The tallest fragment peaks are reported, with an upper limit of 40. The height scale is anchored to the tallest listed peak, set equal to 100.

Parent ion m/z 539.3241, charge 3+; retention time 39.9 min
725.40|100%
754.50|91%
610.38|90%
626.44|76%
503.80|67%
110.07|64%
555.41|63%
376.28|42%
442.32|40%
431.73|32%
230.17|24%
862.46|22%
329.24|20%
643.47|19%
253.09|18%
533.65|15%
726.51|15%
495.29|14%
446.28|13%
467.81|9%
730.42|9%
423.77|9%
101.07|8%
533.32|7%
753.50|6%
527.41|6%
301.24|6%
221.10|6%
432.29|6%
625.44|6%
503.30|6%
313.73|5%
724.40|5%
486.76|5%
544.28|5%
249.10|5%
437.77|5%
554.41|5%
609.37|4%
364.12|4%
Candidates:
#1 [TMT6plex]-VLIAQHDAYK[TMT6plex]	very strong, 99%
Formula: C69[13C]8H124N16[15N]2O19
Monoisotopic mass: 1614.9499 Da
Mass error: +0.3 ppm
Share of listed intensity explained: 89%
From protein: Electron transfer flavoprotein subunit alpha, mitochondrial (ETFA, A0ABI7Y222)
Location: 161-170
Organism: Felis catus
Peak annotations: {"y4": 725.40, "b5": 754.50, "y3": 610.38, "b4": 626.44, "b7++": 503.80, "imm H": 110.07, "b3": 555.41, "y1": 376.28, "b2": 442.32, "y5++": 431.73, "cleaved tag": 230.17, "y5": 862.46, "b1": 329.24, "int HD": 253.09, "prec-NH3+++": 533.65, "a5": 726.51, "b7-NH3++": 495.29, "b6++": 446.28, "imm Q": 101.07, "prec-H2O+++": 533.32, "a3": 527.41, "a1": 301.24, "y6-H2O++": 486.76, "b6-NH3++": 437.77}

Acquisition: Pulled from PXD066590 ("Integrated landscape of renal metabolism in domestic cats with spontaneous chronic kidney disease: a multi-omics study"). Sample species: Felis catus. Conditions of this sample: material: kidney medulla. The protein sample was treated with trypsin for digestion. Measured on Orbitrap Fusion Lumos.